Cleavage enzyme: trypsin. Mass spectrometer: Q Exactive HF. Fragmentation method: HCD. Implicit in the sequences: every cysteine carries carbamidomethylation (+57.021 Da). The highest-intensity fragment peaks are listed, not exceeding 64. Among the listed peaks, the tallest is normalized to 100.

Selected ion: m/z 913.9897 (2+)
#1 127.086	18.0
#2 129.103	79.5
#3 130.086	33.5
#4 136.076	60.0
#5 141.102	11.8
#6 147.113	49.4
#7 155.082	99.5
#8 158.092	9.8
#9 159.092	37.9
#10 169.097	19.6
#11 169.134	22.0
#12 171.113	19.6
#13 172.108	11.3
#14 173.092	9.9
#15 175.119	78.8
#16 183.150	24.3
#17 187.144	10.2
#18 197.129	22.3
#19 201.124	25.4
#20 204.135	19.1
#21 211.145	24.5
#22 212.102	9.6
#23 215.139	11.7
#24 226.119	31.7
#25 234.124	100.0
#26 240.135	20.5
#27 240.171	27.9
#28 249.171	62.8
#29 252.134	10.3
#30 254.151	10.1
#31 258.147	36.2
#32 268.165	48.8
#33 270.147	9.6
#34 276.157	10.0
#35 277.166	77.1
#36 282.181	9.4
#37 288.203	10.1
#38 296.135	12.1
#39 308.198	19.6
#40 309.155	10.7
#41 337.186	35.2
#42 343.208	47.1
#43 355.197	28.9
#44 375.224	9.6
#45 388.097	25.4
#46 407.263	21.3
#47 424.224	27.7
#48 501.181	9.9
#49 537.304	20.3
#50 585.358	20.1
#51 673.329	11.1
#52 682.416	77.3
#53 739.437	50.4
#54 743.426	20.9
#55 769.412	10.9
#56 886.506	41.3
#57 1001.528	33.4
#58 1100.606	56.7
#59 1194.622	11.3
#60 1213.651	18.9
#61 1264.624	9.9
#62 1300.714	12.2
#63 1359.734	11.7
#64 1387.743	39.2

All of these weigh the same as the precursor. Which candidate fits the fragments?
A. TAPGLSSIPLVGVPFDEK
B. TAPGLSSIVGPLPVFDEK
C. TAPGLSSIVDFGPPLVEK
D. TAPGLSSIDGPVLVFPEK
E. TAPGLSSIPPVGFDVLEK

It's C: TAPGLSSIVDFGPPLVEK.

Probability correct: 99%
Annotation: 129.103 y1-H2O | 130.086 y1-NH3 | 147.113 y1 | 155.082 b2-H2O | 173.092 b2 | 226.119 int APG | 252.134 b3-H2O | 258.147 y2-H2O | 268.165 int PGL | 270.147 b3 | 276.157 y2 | 308.198 int PPL | 309.155 b4-H2O | 355.197 int PGLS | 375.224 y3 | 407.263 int PPLV | 585.358 y5 | 682.416 y6 | 739.437 y7 | 886.506 y8 | 1001.528 y9 | 1100.606 y10 | 1300.714 y12 | 1387.743 y13